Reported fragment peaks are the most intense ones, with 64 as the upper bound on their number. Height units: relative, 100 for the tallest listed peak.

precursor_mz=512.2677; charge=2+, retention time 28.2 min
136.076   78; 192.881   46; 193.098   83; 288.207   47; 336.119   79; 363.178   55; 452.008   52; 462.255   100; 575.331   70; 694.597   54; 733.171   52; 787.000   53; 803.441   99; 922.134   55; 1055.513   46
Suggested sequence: GYDLLVMGR
Conf.: very high
Close rivals: none
Mods: none; Monoisotopic mass: 1022.5219 Da; Cleavages seen: 5 of 8; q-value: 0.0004; Source protein: Carbon monoxide dehydrogenase (CPZ25_018675, A0A4P9CET5); Taxon: Eubacterium maltosivorans; Observed mass: 1022.521 Da
Peak labels:
imm. Y	136.076
a2	193.098
b3	336.119
y3	363.178
y4	462.255
y5	575.331
y7	803.441

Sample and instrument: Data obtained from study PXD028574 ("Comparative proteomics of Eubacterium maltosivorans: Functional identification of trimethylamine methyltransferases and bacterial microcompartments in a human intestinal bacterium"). Taxon: Eubacterium maltosivorans. Conditions of this sample: material: cells; medium: basal medium with 2.5 g/L peptone and 2.5 g/L yeast extract; treatment: betaine; dose: 20 mM; time: late exponential phase. The protease used was trypsin. Setup: Orbitrap Exploris 480, HCD.